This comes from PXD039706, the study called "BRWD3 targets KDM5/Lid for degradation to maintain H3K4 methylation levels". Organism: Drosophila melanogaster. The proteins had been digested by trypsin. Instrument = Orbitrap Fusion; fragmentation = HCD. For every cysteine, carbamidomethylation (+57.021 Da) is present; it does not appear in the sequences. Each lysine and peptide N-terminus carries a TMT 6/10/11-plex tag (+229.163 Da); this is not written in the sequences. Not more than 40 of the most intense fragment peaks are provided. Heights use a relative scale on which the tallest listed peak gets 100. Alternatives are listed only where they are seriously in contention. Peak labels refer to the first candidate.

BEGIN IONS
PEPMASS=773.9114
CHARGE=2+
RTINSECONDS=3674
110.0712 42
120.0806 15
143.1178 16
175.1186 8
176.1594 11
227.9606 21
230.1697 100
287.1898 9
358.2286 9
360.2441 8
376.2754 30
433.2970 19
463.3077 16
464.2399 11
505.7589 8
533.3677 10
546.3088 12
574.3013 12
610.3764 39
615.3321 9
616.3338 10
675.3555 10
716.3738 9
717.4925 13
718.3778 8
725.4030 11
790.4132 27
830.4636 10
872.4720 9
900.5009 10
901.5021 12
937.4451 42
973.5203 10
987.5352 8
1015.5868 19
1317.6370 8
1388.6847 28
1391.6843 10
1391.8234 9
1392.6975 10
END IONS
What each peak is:
376.2754: y1 +K
463.3077: y2 +S
610.3764: y3 +F
725.4030: y4 +D
872.4720: y5 +F
973.5203: y6 +T
287.1898: b1 +G
574.3013: b4 +TGE
675.3555: b5 +T
937.4451: b7 +FD
360.2441: a2
546.3088: a4
120.0806: imm F
230.1697: whole tag
Top candidate: GTGETFDFSK (near certain)
Modified residues: only the fixed ones | Precursor mass error: +0.1 ppm | Backbone bonds with an ion: 7 of 9 | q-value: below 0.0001 | Protein: Rab GDP dissociation inhibitor (Gdi, Q24349) | Measured neutral mass: 1545.808 Da